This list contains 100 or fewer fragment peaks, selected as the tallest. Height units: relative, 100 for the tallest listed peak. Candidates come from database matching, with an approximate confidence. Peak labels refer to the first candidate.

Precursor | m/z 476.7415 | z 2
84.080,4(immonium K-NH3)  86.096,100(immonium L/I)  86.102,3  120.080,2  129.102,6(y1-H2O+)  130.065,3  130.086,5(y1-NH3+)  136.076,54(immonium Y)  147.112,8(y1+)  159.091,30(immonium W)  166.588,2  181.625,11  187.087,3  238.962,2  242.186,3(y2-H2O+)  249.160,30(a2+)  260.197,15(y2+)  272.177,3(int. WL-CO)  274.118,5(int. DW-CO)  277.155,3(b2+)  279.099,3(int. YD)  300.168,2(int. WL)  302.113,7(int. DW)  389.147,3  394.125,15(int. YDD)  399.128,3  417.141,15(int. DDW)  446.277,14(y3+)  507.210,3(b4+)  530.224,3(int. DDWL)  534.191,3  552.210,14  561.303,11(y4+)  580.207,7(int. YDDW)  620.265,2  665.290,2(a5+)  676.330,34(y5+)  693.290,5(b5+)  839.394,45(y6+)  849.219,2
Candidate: IYDDWLK [firm, 99%]
Modified residues: none | Molecular formula: C46H65N9O13 | Calculated monoisotopic mass: 951.4702 Da | Bond coverage: 6 of 6 | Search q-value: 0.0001 | Precursor neutral mass: 951.468 Da

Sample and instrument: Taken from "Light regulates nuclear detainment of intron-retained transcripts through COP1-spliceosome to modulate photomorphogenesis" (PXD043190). The origin of the sample is Arabidopsis thaliana. Proteolysis: trypsin. MS/MS on Orbitrap Fusion, fragmentation by HCD.